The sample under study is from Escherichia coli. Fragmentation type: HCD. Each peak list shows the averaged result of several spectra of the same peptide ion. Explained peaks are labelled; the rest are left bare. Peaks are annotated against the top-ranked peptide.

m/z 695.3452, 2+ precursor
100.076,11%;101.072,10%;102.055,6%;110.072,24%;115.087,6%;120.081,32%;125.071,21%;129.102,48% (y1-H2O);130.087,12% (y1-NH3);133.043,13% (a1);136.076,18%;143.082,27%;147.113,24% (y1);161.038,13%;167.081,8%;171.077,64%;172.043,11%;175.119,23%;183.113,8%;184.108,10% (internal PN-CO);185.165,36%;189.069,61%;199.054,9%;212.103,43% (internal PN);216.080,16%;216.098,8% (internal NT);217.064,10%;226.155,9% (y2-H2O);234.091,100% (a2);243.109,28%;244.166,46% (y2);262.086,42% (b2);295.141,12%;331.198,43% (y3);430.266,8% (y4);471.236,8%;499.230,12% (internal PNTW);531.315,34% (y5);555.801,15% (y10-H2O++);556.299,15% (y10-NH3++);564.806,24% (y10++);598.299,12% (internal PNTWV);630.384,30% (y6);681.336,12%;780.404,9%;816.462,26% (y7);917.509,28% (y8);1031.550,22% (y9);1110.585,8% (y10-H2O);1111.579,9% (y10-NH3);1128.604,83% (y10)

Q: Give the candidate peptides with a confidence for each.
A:
1) C(+57.02)TPNTWVTVSPK (near certain, 99%)

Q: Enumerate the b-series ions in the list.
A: b2.